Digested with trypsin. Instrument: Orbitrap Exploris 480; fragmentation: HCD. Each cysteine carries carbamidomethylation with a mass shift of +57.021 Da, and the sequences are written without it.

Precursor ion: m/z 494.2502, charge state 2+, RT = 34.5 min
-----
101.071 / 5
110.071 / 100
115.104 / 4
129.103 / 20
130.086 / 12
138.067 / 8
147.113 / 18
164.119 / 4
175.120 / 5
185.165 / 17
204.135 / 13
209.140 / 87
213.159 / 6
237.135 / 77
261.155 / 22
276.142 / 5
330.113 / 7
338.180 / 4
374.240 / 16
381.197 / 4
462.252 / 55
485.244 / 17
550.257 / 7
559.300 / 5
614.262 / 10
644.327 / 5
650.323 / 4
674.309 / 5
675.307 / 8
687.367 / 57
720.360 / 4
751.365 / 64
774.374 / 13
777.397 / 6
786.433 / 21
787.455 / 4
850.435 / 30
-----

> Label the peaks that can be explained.
147.113 y1 +K, 204.135 y2 +G, 261.155 y3 +G, 374.240 y4 +L, 650.323 y6 +M(ox)E, 751.365 y7 +T, 850.435 y8 +V, 237.135 b2 +HV, 338.180 b3 +T, 614.262 b5 +M(ox)E, 129.103 y1-H2O, 130.086 y1-NH3, 687.367 y7-CH4SO, 786.433 y8-CH4SO, 209.140 a2, 462.252 parent-CH4SO^2+, 485.244 parent-H2O^2+, 110.071 immonium H

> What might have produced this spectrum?
HVTM(ox)ELGGK - 0.99

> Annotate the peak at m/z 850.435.
Peak at m/z 850.435, assigned y8: the last 8 residues (VTMELGGK), charge 1+.